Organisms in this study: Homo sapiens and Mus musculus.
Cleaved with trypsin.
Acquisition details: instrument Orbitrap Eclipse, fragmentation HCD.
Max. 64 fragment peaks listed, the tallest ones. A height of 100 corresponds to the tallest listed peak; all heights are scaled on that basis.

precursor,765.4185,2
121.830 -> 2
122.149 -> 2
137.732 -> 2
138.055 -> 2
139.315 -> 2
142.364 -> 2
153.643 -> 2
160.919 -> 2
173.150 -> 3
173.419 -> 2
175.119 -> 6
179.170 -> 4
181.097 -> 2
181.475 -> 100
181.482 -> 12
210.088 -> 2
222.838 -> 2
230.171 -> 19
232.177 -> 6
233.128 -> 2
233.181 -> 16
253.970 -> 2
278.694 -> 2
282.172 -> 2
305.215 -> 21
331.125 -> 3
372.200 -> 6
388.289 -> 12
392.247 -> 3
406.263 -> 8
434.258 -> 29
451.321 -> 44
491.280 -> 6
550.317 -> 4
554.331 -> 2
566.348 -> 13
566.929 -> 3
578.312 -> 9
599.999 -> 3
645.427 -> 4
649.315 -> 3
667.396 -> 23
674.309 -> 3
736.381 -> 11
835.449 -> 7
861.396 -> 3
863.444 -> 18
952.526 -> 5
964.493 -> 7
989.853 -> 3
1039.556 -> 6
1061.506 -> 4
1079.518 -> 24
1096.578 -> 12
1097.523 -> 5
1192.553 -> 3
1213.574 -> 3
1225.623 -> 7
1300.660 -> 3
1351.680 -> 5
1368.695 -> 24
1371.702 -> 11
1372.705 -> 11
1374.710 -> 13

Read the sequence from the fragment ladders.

The neutral mass of the precursor (m/z 765.4185, 2+) is 1528.822 Da.

y series read C-terminus first; origin at water plus a proton (19.018):
y1 451.321: +432.303 = K(+304.21)
y2 566.348: +115.027 = D
y3 667.396: +101.048 = T
y ion 952.526: +285.130 = a gap (could be E + R, or V + W, in either order)
y ion 1039.556: +87.030 = S
y ion 1096.578: +57.022 = G
Last y ion to whole peptide (MH+): 433.25 = E with the terminal +304.21

Beginning at a proton (1.007), read the b ions from the N-terminus:
b1 434.258: +433.251 = E with the terminal +304.21
b2 491.280: +57.022 = G
b3 578.312: +87.032 = S
b ion 863.444: +285.132 = a gap (could be E + R, or V + W, in either order)
b ion 964.493: +101.049 = T
b ion 1079.518: +115.025 = D
Last b -> MH+ - H2O (whole peptide): 432.30 = K(+304.21)

Combined: (tmtpro)-EGS{285.132}TDK(tmtpro). These steps give only the mass of each gap.

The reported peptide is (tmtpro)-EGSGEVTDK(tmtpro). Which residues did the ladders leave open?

GEV accounts for the 285.132 gap (calc. 285.132).
The peptide's calculated mass is 1528.823 Da.

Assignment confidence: 0.99
What each peak is: {"intact tag": 305.215, "internal-GSGE": 331.125, "a1": 406.263, "b1": 434.258, "y1": 451.321, "b2": 491.280, "a3": 550.317, "y2": 566.348, "b3": 578.312, "y3": 667.396, "a6": 835.449, "b6": 863.444, "y6": 952.526, "b7": 964.493, "y7": 1039.556, "b8-H2O": 1061.506, "b8": 1079.518, "y8": 1096.578}